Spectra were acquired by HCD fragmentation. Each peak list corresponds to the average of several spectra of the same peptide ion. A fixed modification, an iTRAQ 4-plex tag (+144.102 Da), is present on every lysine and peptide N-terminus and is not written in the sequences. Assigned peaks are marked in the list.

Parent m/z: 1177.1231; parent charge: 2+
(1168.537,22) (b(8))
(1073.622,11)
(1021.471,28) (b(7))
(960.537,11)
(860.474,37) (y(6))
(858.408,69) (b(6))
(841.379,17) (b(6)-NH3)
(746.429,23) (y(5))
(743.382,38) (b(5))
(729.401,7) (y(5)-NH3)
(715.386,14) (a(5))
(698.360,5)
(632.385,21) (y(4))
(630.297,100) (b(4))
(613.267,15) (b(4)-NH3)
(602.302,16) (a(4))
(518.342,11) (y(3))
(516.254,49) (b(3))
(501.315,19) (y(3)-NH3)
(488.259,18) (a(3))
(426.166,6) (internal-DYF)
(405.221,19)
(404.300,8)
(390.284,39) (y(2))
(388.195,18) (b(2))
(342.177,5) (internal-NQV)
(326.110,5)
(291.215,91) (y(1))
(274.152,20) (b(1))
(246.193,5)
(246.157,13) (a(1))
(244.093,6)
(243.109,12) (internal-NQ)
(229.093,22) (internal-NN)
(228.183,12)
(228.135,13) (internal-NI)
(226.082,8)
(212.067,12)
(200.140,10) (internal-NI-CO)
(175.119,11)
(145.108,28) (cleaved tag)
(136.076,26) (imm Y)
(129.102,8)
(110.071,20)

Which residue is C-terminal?
K (lysine).

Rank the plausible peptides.
* ENQNIDYFILVNNNQVK 99%

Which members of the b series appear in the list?
b1, b2, b3, b4, b5, b6, b7 and b8.